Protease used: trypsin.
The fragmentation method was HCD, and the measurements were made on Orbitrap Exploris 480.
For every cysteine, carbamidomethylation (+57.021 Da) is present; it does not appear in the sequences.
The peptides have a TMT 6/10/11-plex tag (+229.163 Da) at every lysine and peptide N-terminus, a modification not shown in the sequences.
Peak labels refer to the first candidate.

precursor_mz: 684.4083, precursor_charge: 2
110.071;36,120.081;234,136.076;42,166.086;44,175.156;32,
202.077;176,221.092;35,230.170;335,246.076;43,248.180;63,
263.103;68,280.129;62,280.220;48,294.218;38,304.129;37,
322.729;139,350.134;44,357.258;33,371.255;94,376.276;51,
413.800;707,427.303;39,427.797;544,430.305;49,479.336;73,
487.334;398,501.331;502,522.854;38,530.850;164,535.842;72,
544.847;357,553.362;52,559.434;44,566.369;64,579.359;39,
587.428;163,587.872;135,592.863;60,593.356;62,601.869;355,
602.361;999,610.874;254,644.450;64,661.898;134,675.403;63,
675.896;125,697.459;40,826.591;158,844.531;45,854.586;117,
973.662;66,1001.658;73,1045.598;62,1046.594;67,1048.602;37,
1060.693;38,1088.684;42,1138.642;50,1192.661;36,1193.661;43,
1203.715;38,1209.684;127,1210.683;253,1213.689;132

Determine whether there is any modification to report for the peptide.
Nope.

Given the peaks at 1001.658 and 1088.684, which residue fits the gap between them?
Peak-to-peak difference 87.026; matches serine (S), residue mass 87.032.

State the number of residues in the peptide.
A total of 8 residues.

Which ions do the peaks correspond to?
427.797 [b4^2] | 501.331 [b5^2] | 544.847 [b6^2] | 601.869 [b7^2] | 230.170 [intact tag] | 120.081 [F immonium] | 587.428 [b1] | 826.591 [a4] | 675.896 [p-NH3^2] | 854.586 [b4] | 1001.658 [b5] | 535.842 [b6-H2O^2] | 263.103 [y2-NH3] | 973.662 [a5] | 644.450 [b2] | 675.403 [p-H2O^2] | 593.356 [b7-NH3^2] | 280.129 [y2] | 592.863 [b7-H2O^2] | 559.434 [a1] | 350.134 [y3-NH3] | 166.086 [y1] | 1088.684 [b6] | 1060.693 [a6]

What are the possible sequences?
{"KGPIFSNF": 0.99}

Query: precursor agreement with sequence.
Error +0.4 ppm vs. calculated m/z 684.4080.